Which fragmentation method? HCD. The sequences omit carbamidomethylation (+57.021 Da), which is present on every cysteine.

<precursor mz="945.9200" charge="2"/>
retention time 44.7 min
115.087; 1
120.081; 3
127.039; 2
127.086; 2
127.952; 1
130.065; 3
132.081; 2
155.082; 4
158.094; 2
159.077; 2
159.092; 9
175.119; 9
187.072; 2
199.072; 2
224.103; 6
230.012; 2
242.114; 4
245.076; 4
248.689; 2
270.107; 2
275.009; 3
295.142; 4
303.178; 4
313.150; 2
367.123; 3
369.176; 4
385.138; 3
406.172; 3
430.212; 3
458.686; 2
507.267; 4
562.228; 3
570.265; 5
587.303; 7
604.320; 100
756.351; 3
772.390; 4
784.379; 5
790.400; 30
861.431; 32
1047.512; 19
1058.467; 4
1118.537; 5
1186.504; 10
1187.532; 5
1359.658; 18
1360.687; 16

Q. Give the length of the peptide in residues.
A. 17 amino acid residues.

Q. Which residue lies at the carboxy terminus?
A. That is arginine (R).

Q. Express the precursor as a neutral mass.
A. The m/z less the proton mass (1.00728), all multiplied by 2, is 1889.825 Da.

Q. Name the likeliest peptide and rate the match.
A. EGTDEPGSAWAWPGFQR
Assignment confidence: 0.99

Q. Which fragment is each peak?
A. {"604.320": "y(5)", "861.431": "y(7)", "790.400": "y(6)", "1047.512": "y(8)", "1359.658": "y(12)", "159.092": "imm(W)", "175.119": "y(1)", "224.103": "int(PGS-H2O)", "570.265": "int(PGSAWA)", "245.076": "int(DE)", "303.178": "y(2)", "155.082": "int(PG)", "242.114": "int(PGS)", "507.267": "y(4)", "385.138": "b(4)-H2O", "120.081": "imm(F)", "313.150": "int(PGSA)", "270.107": "b(3)-H2O", "158.094": "y(1)-NH3", "187.072": "b(2)", "159.077": "a(2)", "127.086": "int(PG-CO)"}

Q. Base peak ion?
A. Ion: y(5). m/z: 604.320. Corresponds to the last 5 residues (PGFQR), charge 1+.